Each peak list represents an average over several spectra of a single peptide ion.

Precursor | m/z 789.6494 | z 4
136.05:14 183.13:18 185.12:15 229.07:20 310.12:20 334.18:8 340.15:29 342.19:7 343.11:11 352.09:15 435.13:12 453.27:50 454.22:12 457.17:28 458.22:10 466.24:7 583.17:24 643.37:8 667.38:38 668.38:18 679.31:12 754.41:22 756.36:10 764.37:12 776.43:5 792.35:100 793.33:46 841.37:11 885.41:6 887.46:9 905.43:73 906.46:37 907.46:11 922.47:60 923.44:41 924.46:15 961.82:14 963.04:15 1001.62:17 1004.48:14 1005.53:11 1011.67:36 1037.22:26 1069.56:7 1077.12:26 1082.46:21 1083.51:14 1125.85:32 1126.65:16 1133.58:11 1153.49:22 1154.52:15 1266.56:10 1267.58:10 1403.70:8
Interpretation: HDVTEPLLVEVDQ(+0.98)IYHLAC(+57.02)PASPIFYK
How sure: very high, 99%
Also possible: -
Mods: deamidation on Q13 and carbamidomethylation on C19; Formula: C146H219N33O43S; Share of listed intensity explained: 75%; Backbone bonds with an ion: 15 of 26
Peak annotations: 310.12: y2; 457.17: y3; 229.07: y3^2; 667.38: y5; 754.41: y6; 922.47: y8; 1082.46: y9; 1153.49: y10; 1266.56: y11; 1403.70: y12; 1011.67: y17^2; 1125.85: y19^2; 352.09: b3; 679.31: b6; 340.15: b6^2; 792.35: b7; 905.43: b8; 1004.48: b9; 1133.58: b10; 435.13: b4-H2O; 887.46: b8-H2O; 764.37: a7; 334.18: y5^2 or b3-H2O; 453.27: b4 or b8^2; 136.05: imm. Y; 458.22: y3 M+1; 668.38: y5 M+1; 793.33: b7 M+1; 906.46: b8 M+1; 923.44: y8 M+1; 1005.53: b9 M+1; 1083.51: y9 M+1; 1154.52: y10 M+1

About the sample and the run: Organism of origin: Zea mays. How were the ions fragmented? By HCD. Expect fragment mass errors of up to 0.5 m/z.